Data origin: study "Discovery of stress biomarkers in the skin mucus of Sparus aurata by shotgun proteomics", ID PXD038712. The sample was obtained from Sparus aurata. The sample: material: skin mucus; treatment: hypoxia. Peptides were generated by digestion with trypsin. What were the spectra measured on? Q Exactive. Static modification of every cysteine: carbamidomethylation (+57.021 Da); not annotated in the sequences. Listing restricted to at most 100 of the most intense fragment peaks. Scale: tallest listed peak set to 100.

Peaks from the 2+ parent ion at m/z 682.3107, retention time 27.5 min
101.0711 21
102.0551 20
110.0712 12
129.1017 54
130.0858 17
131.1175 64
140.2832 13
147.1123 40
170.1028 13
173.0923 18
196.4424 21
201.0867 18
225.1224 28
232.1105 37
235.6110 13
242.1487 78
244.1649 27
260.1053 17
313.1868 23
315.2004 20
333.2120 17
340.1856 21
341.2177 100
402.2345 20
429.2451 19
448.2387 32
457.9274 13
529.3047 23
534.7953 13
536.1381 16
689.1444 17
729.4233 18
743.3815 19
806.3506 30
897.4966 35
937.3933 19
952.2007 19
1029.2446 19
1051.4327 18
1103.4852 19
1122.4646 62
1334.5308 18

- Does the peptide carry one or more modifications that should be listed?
  Nope.

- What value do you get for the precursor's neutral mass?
  Applying (m/z − 1.00728) × 2 yields 1362.607 Da.

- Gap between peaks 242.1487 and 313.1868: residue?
  The spacing comes out at 71.0381. That corresponds to alanine (A), residue mass 71.0371.

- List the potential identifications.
  - LQANMDQDDSVK - secure

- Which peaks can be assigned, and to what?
  101.0711: immonium Q, 129.1017: y1-H2O, 130.0858: y1-NH3, 147.1123: y1, 225.1224: b2-NH3, 242.1487: b2, 313.1868: b3, 315.2004: y3-H2O, 333.2120: y3, 448.2387: y4, 806.3506: y7, 937.3933: y8, 1051.4327: y9, 1122.4646: y10

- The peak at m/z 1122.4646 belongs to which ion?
  The ion y10 gives the peak at m/z 1122.4646; it corresponds to the last 10 residues (ANMDQDDSVK), charge 1+.

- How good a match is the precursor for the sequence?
  By calculation the m/z is 682.3115, which means an error of -1.2 ppm.

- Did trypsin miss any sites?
  There are none.

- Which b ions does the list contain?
  b2 and b3.